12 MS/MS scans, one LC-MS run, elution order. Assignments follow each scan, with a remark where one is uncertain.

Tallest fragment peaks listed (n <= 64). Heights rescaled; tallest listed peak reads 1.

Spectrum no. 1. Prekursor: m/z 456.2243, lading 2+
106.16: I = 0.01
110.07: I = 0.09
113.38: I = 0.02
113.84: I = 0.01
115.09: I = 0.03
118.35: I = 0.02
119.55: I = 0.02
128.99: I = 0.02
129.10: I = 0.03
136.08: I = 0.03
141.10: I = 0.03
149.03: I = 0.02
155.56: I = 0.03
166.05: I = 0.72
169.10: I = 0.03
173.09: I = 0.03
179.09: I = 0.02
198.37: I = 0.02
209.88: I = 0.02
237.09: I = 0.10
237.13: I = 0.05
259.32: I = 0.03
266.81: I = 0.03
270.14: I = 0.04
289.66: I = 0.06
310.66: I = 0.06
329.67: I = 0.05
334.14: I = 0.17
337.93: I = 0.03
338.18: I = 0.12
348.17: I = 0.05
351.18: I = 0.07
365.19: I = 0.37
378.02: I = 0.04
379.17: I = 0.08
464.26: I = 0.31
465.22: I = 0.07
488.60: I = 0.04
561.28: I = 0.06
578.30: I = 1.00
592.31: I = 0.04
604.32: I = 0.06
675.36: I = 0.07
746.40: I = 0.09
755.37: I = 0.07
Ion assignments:
166.05  y1
237.09  y2
334.14  y3
365.19  b3
464.26  b4
578.30  b5
289.66  b5^2
675.36  b6
338.18  b6^2
746.40  b7
173.09  y2-64
270.14  y3-64
348.17  b3-17
561.28  b5-17
329.67  b6-17^2
141.10  internal PA-28
169.10  internal PA
237.13  internal HV
351.18  internal NHV
465.22  internal NHVN
110.07  imm(H)
Proposed peptide: INHVNPAM(+15.99) 95%
Precursor error: +1.1 ppm | Source protein: Engulfment and cell motility protein 1 (ELMO1, Q92556) | Position in protein: 362-369 | Taxon: Homo sapiens

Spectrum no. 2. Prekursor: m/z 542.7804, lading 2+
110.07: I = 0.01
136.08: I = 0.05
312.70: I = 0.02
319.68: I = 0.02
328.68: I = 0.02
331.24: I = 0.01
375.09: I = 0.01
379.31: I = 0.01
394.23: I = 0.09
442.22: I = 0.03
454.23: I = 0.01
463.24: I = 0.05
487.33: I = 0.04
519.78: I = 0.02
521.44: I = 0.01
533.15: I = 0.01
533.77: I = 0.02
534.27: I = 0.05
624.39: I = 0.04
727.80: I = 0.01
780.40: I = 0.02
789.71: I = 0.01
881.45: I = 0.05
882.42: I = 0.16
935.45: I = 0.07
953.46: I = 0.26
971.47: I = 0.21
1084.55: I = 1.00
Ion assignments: -
Proposed peptide: no reliable match

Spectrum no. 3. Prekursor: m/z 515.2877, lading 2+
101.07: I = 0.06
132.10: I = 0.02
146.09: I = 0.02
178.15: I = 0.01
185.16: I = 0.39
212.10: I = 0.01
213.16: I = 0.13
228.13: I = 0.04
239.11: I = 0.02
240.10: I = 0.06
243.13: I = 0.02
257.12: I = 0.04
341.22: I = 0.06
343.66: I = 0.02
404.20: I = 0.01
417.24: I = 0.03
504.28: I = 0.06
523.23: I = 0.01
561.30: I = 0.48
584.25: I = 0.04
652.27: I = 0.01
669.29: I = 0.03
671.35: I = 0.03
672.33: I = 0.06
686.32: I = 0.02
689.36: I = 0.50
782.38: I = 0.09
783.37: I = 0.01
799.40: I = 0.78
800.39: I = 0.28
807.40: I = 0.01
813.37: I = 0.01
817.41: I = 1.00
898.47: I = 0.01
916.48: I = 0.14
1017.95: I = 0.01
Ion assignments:
132.10  y1
417.24  y3
504.28  y4
561.30  y5
689.36  y6
817.41  y7
916.48  y8
213.16  b2
341.22  b3
898.47  b8
243.13  y2-18
671.35  y6-18
672.33  y6-17
799.40  y7-18
800.39  y7-17
185.16  a2
228.13  internal VQ
257.12  internal QQ
101.07  imm(Q)
Proposed peptide: LVQQGSREL 99%
Precursor error: -0.6 ppm | Source protein: CREB-regulated transcription coactivator 3 (CRTC3, Q6UUV7) | Position in protein: 519-527 | Taxon: Homo sapiens

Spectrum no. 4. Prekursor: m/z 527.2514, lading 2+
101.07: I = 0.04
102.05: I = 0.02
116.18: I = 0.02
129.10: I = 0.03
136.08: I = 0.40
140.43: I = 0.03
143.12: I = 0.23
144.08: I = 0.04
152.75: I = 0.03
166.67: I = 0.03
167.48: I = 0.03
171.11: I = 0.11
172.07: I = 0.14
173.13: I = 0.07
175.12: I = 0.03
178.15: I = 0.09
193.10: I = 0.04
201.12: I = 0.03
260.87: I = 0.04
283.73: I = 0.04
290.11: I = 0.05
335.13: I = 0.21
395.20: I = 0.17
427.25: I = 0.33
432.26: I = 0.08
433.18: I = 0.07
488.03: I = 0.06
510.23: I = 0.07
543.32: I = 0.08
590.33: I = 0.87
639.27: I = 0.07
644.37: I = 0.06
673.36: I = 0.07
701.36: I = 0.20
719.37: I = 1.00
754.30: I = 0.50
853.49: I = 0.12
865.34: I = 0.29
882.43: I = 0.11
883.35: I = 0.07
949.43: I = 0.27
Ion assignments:
432.26  y4
590.33  y6
719.37  y7
882.43  y8
172.07  b2
335.13  b3
201.12  y2-18
701.36  y7-18
144.08  a2
102.05  imm(E)
136.08  imm(Y)
Proposed peptide: NGYEGTGRSL 90%
Precursor error: -0.4 ppm | Source protein: RNA cytidine acetyltransferase (NAT10, Q9H0A0) | Position in protein: 414-423 | Taxon: Homo sapiens

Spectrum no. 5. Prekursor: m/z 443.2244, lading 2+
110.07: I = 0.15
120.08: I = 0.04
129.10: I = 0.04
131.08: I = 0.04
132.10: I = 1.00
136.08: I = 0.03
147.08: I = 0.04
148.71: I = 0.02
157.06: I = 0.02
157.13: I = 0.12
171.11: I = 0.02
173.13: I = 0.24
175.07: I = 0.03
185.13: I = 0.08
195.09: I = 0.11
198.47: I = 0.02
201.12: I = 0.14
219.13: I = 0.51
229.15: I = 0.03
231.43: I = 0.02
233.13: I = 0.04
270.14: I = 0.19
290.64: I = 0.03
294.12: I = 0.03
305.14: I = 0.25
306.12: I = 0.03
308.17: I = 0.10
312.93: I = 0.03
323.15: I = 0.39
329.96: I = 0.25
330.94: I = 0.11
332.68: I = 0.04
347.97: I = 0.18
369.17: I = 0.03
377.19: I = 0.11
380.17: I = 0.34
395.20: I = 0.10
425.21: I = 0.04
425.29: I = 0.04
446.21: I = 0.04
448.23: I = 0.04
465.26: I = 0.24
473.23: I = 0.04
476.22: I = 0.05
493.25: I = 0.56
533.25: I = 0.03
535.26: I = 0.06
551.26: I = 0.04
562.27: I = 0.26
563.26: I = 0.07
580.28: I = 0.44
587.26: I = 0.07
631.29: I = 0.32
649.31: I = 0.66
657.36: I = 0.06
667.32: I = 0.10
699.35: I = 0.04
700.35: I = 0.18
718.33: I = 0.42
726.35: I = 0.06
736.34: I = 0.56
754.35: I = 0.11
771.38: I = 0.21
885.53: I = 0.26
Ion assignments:
132.10  y1
219.13  y2
323.15  b3
380.17  b4
493.25  b5
580.28  b6
290.64  b6^2
667.32  b7
754.35  b8
201.12  y2-18
305.14  b3-18
306.12  b3-17
476.22  b5-17
562.27  b6-18
563.26  b6-17
649.31  b7-18
736.34  b8-18
465.26  a5
726.35  a8
147.08  internal SS-28
157.06  internal SS-18
171.11  internal GL
175.07  internal SS
195.09  internal HG
308.17  internal HGL
395.20  internal HGLS
110.07  imm(H)
Proposed peptide: NAHGLSSSL 95%
Precursor error: -1.1 ppm | Source protein: Zinc finger CCHC domain-containing protein 7 (ZCCHC7, Q8N3Z6) | Position in protein: 115-123 | Taxon: Homo sapiens

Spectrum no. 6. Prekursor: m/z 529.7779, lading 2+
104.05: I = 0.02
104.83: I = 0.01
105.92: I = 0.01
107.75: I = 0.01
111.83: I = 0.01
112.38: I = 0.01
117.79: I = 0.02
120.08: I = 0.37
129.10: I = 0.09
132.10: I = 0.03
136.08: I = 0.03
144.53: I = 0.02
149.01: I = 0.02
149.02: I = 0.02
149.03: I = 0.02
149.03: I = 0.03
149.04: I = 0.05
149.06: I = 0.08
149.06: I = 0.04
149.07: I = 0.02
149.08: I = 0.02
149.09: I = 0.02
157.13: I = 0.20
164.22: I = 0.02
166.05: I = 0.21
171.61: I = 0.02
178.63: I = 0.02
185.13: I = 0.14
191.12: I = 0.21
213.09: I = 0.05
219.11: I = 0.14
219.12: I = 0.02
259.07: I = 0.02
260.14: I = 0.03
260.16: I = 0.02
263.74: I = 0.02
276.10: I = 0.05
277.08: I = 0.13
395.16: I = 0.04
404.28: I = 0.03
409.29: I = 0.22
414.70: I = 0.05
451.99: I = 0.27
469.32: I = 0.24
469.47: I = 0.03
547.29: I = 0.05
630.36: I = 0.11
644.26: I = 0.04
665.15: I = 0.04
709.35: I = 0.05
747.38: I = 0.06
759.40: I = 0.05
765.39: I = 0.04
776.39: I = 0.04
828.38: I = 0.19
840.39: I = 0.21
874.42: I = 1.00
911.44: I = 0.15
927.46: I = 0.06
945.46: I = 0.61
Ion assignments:
132.10  y1
630.36  y5
759.40  y6
874.42  y7
945.46  y8
185.13  b2
828.38  b7
414.70  b7^2
927.46  b8
157.13  a2
Proposed peptide: LADENREVL 95%
Precursor error: +0.8 ppm | Source protein: StAR-related lipid transfer protein 13 (STARD13, Q9Y3M8) | Position in protein: 778-786 | Taxon: Homo sapiens

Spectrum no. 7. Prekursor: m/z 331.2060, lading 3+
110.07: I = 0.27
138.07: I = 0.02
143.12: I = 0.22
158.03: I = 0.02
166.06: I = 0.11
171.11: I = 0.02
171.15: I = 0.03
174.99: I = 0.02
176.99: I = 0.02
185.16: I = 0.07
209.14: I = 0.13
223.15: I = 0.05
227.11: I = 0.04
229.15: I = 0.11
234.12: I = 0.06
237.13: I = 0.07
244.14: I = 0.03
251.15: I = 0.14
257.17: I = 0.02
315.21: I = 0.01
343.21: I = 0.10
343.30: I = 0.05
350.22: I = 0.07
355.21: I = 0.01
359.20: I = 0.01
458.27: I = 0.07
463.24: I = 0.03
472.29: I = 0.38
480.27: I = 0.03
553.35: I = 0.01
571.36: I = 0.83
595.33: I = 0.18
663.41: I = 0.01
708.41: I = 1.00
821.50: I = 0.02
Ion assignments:
359.20  y3
472.29  y4
571.36  y5
708.41  y6
821.50  y7
171.11  b2
553.35  y5-18
143.12  a2
209.14  internal HV-28
223.15  internal IH-28
237.13  internal HV
244.14  internal SR
251.15  internal IH
350.22  internal IHV
110.07  imm(H)
Proposed peptide: GIIHVISRP 95%
Precursor error: -1.3 ppm | Source protein: Stabilin-2 (STAB2, Q8WWQ8) | Position in protein: 2437-2445 | Taxon: Homo sapiens

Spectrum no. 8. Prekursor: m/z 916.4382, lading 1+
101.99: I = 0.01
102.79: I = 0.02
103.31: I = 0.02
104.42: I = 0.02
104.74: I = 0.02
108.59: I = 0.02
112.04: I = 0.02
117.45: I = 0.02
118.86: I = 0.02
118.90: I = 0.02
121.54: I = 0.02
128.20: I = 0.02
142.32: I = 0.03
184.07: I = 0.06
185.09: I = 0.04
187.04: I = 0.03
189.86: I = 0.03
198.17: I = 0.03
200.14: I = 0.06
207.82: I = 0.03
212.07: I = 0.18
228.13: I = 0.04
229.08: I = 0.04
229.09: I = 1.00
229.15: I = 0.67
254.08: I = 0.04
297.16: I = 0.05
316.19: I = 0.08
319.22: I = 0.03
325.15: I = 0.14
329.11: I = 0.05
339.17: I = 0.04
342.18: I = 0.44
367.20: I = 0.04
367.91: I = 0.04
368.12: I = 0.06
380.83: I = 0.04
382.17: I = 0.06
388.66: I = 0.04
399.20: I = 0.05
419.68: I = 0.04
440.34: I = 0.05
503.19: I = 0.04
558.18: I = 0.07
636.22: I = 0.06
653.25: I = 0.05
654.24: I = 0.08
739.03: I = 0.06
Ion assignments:
229.15  y2
316.19  y3
229.09  b2
342.18  b3
399.20  b4
382.17  b4-17
185.09  internal SP
200.14  internal NI-28
228.13  internal NI
Proposed peptide: NNIGDSSPL 90%
Precursor error: +1.3 ppm | Source protein: Transportin-1 (TNPO1, Q92973) | Position in protein: 105-113 | Taxon: Homo sapiens

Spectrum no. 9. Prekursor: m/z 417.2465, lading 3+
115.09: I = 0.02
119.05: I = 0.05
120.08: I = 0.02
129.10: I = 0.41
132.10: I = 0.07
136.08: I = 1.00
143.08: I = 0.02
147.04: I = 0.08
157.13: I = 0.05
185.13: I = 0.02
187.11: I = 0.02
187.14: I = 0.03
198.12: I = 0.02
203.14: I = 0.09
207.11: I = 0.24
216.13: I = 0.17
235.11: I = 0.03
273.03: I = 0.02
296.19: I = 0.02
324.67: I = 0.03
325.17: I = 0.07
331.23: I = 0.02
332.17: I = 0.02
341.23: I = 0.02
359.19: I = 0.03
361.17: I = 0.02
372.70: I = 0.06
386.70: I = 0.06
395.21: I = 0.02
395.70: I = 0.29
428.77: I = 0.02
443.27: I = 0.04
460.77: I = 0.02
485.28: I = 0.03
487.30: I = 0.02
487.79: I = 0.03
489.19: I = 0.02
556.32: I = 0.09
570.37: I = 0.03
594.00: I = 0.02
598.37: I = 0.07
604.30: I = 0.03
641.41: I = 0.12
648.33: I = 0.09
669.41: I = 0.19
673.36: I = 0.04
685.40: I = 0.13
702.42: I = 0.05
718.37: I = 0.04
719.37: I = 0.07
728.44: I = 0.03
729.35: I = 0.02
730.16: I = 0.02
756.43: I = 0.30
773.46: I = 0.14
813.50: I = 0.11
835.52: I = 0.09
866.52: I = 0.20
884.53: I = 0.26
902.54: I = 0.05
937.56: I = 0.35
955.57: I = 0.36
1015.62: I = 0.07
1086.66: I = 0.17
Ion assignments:
132.10  y1
203.14  y2
331.23  y3
902.54  y8
1015.62  y9
1086.66  y10
235.11  b2
185.13  y2-18
884.53  y8-18
207.11  a2
341.23  internal AIR
485.28  internal IRQS
136.08  imm(Y)
Proposed peptide: YAIRQSISKAL 95%
Precursor error: -1.1 ppm | Source protein: Small ribosomal subunit protein uS9 (RPS16, P62249) | Position in protein: 82-92 | Taxon: Homo sapiens

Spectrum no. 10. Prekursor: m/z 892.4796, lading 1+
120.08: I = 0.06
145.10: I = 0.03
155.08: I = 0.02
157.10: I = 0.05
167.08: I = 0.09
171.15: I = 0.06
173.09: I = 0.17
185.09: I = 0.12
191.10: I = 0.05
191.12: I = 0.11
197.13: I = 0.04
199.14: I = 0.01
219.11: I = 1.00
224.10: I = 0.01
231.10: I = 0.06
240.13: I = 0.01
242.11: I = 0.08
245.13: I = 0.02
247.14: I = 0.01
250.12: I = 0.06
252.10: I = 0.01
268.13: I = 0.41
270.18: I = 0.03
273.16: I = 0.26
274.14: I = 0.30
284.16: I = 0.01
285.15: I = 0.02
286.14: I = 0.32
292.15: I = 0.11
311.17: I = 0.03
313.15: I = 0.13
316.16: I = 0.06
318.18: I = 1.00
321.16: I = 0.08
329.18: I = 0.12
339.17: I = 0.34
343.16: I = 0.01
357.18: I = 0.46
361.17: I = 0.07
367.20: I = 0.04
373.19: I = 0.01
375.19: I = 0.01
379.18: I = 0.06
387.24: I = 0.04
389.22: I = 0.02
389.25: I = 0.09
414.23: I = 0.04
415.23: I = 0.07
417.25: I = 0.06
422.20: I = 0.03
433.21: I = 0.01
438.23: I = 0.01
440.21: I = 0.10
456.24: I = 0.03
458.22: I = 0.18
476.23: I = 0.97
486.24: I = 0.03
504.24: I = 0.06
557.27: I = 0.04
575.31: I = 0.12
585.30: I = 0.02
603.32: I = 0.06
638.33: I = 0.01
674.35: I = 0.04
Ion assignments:
191.10  y2
292.15  y3
379.18  y4
476.23  y5
575.31  y6
219.11  b2
318.18  b3
417.25  b4
173.09  y2-18
274.14  y3-18
361.17  y4-18
458.22  y5-18
191.12  a2
389.25  a4
157.10  internal PS-28
167.08  internal PS-18
171.15  internal VV-28
185.09  internal PS
197.13  internal VP
199.14  internal VV
268.13  internal PST-18
270.18  internal AVV
284.16  internal VPS
286.14  internal PST
357.18  internal PSTA
120.08  imm(F)
Proposed peptide: FAVVPSTAT 95%
Precursor error: +2.4 ppm | Source protein: Calsyntenin-1 (CLSTN1, O94985) | Position in protein: 853-861 | Taxon: Homo sapiens

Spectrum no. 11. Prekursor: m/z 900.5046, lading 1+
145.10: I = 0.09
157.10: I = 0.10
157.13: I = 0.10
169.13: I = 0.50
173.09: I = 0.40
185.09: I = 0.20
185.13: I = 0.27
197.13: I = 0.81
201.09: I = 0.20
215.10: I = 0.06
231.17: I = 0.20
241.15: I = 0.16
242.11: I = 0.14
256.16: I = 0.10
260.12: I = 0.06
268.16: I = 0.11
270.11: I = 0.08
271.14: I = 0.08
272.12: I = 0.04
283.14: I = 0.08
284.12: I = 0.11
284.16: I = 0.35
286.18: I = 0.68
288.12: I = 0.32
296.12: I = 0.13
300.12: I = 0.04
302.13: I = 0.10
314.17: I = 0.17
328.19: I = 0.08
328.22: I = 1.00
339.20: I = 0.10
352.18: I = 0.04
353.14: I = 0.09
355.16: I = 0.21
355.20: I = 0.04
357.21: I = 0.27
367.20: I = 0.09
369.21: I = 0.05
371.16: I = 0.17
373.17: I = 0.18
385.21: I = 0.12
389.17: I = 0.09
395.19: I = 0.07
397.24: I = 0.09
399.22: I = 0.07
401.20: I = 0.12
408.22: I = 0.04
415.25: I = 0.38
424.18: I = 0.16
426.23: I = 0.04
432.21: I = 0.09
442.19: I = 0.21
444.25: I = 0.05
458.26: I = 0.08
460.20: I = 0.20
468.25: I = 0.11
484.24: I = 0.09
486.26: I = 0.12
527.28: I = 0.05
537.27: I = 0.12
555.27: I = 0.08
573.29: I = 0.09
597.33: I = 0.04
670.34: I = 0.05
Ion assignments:
231.17  y2
328.22  y3
415.25  y4
173.09  b2
286.18  b3
357.21  b4
486.26  b5
573.29  b6
670.34  b7
397.24  y4-18
597.33  y6-18
339.20  b4-18
468.25  b5-18
555.27  b6-18
145.10  a2
458.26  a5
256.16  internal AIA
270.11  internal AES-18
284.16  internal SPV
288.12  internal AES
314.17  internal IAE
385.21  internal AIAE
401.20  internal IAES
Proposed peptide: TAIAESPVI 95%
Precursor error: +1.0 ppm | Source protein: Centrosomal protein of 192 kDa (CEP192, Q8TEP8) | Position in protein: 1487-1495 | Taxon: Homo sapiens

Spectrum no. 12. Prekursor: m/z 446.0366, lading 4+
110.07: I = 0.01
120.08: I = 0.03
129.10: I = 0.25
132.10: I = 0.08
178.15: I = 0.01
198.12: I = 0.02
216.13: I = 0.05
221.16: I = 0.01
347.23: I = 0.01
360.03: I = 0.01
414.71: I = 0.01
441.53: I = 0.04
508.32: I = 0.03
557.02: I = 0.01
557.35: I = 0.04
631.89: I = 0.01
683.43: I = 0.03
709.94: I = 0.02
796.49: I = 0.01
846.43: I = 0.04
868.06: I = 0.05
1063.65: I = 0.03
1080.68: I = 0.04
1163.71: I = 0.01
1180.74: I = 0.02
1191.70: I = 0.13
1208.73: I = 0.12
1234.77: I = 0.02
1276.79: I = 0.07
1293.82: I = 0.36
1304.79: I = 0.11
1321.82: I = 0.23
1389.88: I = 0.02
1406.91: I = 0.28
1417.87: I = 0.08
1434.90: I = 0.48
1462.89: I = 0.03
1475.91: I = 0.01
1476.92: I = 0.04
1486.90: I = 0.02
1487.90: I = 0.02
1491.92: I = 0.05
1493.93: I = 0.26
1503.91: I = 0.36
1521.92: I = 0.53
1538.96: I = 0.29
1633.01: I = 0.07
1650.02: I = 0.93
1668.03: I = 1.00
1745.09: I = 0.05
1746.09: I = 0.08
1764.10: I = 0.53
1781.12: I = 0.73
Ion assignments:
132.10  y1
347.23  y3
221.16  b3^2
683.43  b5
1080.68  b9
1208.73  b10
1321.82  b11
1434.90  b12
1521.92  b13
1650.02  b14
1063.65  b9-17
1191.70  b10-17
1304.79  b11-17
1417.87  b12-17
1503.91  b13-18
1633.01  b14-17
1180.74  a10
1293.82  a11
1406.91  a12
1493.93  a13
441.53  precursor-18^4
1781.12  precursor
198.12  internal SK-18
216.13  internal SK
Proposed peptide: RKRIEAIRGQILSKL 95%
Precursor error: +0.8 ppm

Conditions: The material is from Homo sapiens. The study asks whether proteasome-catalyzed peptide cis-splicing generates HLA class I-bound HIV-1 epitopes on infected cells. HLA-I peptides were immunoprecipitated from HIV-1-infected and uninfected human cell lines (C8166 T cells and CD4.221 single HLA allele transfectants) and sequenced de novo by LC-MS/MS to find spliced viral peptides. Conditions of this sample: strain: CD4.221 HLA-C*03:03 transfectant; material: B cell line cells; treatment: HIV-1 NL4-3 infection; extract: HLA class I-bound peptides (W6/32 immunoprecipitation). A protease was not used on the sample before the peptides were measured. Tandem mass spectra were obtained on Orbitrap Fusion Lumos.